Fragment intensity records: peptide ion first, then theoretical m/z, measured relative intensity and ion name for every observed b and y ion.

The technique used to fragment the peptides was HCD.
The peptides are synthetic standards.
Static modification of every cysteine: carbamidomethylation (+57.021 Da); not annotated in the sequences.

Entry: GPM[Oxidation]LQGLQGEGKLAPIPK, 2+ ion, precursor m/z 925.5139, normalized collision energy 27
244.166 <100> = y2
302.117 <17> = b3
415.201 <17> = b4
454.302 <42> = y4
525.340 <25> = y5
543.260 <25> = b5
638.424 <8> = y6
713.365 <8> = b7
803.935 <17> = b16^2
823.540 <17> = y8
841.424 <17> = b8
1009.604 <42> = y10
1137.663 <33> = y11
1250.747 <8> = y12
1307.768 <58> = y13
1325.688 <8> = b13
1396.725 <33> = b14
1435.827 <17> = y14
1548.911 <8> = y15
1606.862 <42> = b16

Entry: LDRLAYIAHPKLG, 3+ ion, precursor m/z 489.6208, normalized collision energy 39
189.123 <11> = y2
229.118 <3> = b2
276.169 <13> = y5^2
285.174 <3> = b5^2
311.687 <3> = y6^2
317.218 <29> = y3
366.706 <2> = b6^2
385.219 <26> = b3
414.271 <95> = y4
498.303 <12> = b4
527.296 <4> = b9^2
551.330 <8> = y5
569.341 <74> = b5
622.367 <10> = y6
639.870 <4> = b11^2
732.404 <100> = b6
735.451 <4> = y7
845.488 <25> = b7
898.515 <2> = y8
916.525 <34> = b8
1053.584 <12> = b9

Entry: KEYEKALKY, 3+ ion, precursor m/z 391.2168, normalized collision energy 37
182.081 <100> = y1
258.145 <33> = b2
310.176 <100> = y2
421.208 <20> = b3
423.260 <20> = y3
494.297 <27> = y4
550.251 <13> = b4
622.392 <13> = y5
751.435 <13> = y6